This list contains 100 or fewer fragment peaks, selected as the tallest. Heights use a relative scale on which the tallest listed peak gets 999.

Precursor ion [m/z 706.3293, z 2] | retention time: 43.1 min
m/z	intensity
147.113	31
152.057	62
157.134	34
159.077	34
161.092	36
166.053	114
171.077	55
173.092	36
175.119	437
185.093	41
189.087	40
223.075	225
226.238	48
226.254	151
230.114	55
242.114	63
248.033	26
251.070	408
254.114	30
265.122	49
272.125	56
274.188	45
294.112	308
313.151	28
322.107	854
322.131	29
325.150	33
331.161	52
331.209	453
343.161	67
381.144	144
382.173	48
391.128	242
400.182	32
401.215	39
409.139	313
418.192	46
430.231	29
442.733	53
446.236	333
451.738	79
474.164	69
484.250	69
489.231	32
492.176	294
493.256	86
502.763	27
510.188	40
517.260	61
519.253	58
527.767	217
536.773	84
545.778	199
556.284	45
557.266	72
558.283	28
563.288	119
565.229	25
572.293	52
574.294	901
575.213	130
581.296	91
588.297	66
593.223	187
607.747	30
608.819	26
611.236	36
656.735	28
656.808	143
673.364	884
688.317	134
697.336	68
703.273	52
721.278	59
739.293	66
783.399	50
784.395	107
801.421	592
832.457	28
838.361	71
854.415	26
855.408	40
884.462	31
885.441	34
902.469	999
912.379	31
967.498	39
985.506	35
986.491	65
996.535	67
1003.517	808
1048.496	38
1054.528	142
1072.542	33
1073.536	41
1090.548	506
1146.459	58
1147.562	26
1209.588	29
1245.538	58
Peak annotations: 175.119 (y1), 274.188 (y2), 331.209 (y3), 446.236 (y4), 574.294 (y5), 673.364 (y6), 801.421 (y7), 401.215 (y7^2), 902.469 (y8), 451.738 (y8^2), 1003.517 (y9), 1090.548 (y10), 545.778 (y10^2), 581.296 (y11^2), 251.070 (b2), 322.107 (b3), 409.139 (b4), 510.188 (b5), 611.236 (b6), 739.293 (b7), 838.361 (b8), 556.284 (y5-H2O), 557.266 (y5-NH3), 784.395 (y7-NH3), 884.462 (y8-H2O), 885.441 (y8-NH3), 442.733 (y8-H2O^2), 985.506 (y9-H2O), 986.491 (y9-NH3), 493.256 (y9-H2O^2), 1072.542 (y10-H2O), 536.773 (y10-H2O^2), 572.293 (y11-H2O^2), 391.128 (b4-H2O), 492.176 (b5-H2O), 593.223 (b6-H2O), 721.278 (b7-H2O), 223.075 (a2), 294.112 (a3), 381.144 (a4), 159.077 (internal-AS), 161.092 (internal-ST-CO), 171.077 (internal-ST-H2O), 189.087 (internal-ST), 230.114 (internal-TQ), 272.125 (internal-DGV), 313.151 (internal-TTQ-H2O), 331.161 (internal-TTQ), 343.161 (internal-VQD), 400.182 (internal-VQDG), 418.192 (internal-STTQ), 430.231 (internal-TTQV), 1073.536 (y10-H2O M+1)
Best match: C[+47.9847]VASTTQVQDGVR (85%)
Precursor error: +2.2 ppm | Matched intensity: 79% | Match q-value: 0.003

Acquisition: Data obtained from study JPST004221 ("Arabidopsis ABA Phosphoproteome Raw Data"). Sample from Arabidopsis thaliana. Recorded for this sample: strain: Col-0; genotype: wild type; material: root; treatment: abscisic acid (ABA); dose: 50 µM; time: 0 min; extract: phosphopeptide enrichment (HAMMOC). Protease used: trypsin. Instrument and fragmentation method: Q Exactive, HCD.